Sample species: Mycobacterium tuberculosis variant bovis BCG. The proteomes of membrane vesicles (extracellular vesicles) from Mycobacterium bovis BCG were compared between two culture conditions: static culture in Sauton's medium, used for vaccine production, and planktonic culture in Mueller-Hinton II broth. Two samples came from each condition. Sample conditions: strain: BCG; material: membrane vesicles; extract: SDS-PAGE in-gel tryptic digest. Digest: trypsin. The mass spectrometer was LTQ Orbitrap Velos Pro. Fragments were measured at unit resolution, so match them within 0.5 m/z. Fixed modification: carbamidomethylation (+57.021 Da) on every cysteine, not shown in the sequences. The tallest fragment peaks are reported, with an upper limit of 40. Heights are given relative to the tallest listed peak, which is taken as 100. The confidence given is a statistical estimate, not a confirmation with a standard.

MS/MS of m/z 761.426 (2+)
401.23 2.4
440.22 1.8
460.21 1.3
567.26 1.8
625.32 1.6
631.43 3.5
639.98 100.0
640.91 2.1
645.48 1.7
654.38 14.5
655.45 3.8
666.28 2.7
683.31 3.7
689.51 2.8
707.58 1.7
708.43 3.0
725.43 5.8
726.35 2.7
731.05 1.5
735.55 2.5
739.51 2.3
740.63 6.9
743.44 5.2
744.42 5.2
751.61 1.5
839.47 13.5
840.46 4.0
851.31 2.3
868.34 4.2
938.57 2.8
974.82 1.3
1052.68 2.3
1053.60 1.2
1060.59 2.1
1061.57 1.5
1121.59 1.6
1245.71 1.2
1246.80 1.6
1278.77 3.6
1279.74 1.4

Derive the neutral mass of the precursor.
That works out to 1520.837 Da: (m/z − 1.00728) × 2.

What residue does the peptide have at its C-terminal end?
R = arginine.

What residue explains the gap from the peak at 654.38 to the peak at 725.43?
The gap equals 71.05 and corresponds to alanine (A), which has a residue mass of 71.04.

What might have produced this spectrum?
SGVPENVNAPGVILR
Chance of being right: 99%

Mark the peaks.
639.98: y12^2; 654.38: y6; 839.47: y8; 725.43: y7; 868.34: b9; 655.45: y6+i; 683.31: b7; 1278.77: y12; 708.43: y7-NH3; 938.57: y9; 689.51: y13^2; 726.35: y7+i; 666.28: b7-NH3; 401.23: y3; 851.31: b9-NH3; 1052.68: y10; 1279.74: y12+i; 1053.60: y10+i

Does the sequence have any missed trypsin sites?
It has none.

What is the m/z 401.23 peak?
m/z 401.23 is assigned as y3, that is, the last 3 residues (ILR), charge 1+.

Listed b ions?
b7 and b9.

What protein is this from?
Adenylate cyclase 2 (cyaB_2, A0A045KFS2), residues 205 to 219; number of other genes with the same peptide: 2.